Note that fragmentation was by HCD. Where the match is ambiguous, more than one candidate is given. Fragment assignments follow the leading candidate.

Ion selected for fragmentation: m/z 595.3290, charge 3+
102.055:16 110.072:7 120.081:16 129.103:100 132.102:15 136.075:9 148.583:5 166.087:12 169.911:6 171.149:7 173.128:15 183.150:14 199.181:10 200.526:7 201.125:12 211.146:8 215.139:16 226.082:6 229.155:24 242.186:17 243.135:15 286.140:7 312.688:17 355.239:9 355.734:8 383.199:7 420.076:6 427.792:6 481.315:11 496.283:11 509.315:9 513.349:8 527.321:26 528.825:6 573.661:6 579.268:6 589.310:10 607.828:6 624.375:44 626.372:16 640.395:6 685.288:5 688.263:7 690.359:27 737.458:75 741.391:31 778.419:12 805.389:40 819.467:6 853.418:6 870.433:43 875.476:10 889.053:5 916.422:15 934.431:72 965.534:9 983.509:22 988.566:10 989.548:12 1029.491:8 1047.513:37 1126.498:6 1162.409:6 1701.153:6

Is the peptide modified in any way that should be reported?
Yes, it is modified: oxidation on M13.

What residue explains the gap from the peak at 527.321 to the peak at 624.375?
The residue mass of proline (P) is 97.053, which matches the gap of 97.054.

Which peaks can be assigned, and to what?
132.102: y1 +L, 229.155: y2 +P, 589.310: y5 +RM[Oxidation]G, 690.359: y6 +T, 805.389: y7 +D, 934.431: y8 +E, 1047.513: y9 +L, 242.186: b2 +IK, 527.321: b5 +IGD, 624.375: b6 +P, 312.688: b6(2+), 737.458: b7 +L, 778.419: b14(2+), 211.146: y2-H2O, 870.433: y8-CH4SO, 916.422: y8-H2O, 1029.491: y9-H2O, 509.315: b5-H2O, 741.391: b13-NH3(2+), 215.139: internal-LE-CO, 243.135: internal-LE, 286.140: internal-IGD, 102.055: imm E

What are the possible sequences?
IKIGDPLLEDTRM[Oxidation]GPL, 99%

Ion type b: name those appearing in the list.
b2, b5, b6, b7 and b14.

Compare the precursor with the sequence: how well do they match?
The mass error is +5.7 ppm, as the calculated m/z is 595.3256.